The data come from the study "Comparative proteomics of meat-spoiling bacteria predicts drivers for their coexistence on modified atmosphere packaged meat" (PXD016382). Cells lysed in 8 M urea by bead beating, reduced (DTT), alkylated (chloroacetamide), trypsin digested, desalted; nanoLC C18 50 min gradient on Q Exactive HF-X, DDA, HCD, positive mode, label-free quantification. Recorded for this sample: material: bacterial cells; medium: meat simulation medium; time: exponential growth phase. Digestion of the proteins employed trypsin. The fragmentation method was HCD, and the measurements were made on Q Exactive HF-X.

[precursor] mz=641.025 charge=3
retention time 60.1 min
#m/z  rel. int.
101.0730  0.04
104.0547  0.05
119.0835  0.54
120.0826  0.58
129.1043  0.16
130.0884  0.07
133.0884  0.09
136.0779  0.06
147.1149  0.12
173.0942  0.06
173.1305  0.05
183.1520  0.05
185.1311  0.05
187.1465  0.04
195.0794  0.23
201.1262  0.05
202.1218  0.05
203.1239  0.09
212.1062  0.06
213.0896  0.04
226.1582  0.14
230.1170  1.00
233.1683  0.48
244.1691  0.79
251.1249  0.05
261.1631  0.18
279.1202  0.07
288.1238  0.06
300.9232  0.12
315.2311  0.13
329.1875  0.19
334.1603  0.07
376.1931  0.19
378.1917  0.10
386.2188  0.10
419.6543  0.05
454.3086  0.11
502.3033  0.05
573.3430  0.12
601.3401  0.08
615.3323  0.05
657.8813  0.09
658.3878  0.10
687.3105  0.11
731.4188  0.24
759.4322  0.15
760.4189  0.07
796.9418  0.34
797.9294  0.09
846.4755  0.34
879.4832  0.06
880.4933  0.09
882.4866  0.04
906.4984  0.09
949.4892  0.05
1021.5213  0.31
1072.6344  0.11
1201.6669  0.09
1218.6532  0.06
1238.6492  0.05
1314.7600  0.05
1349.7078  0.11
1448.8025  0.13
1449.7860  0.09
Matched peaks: 147.1149 (y1) | 244.1691 (y2) | 454.3086 (y4) | 1072.6344 (y9) | 1201.6669 (y10) | 601.3401 (y10^2+) | 1314.7600 (y11) | 657.8813 (y11^2+) | 731.4188 (y12^2+) | 796.9418 (y13^2+) | 846.4755 (y14^2+) | 230.1170 (b2) | 329.1875 (b3) | 129.1043 (y1-H2O) | 130.0884 (y1-NH3) | 226.1582 (y2-H2O) | 212.1062 (b2-H2O) | 213.0896 (b2-NH3) | 202.1218 (a2) | 233.1683 (internal-FL-CO) | 251.1249 (internal-MF-CO) | 261.1631 (internal-FL) | 279.1202 (internal-MF) | 378.1917 (internal-VMF) | 101.0730 (immonium Q) | 104.0547 (immonium M) | 120.0826 (immonium F) | 658.3878 (y11^2+ iso1)
Top hit: TQVMFLESFDRIPLPK (almost certain)
Mods: none
Molecular formula: C89H141N21O24S
Intensity explained: 61%
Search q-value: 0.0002
Precursor neutral mass: 1920.053 Da
Order not shown by the fragments: T1-Q2, S8-I12, P13-L14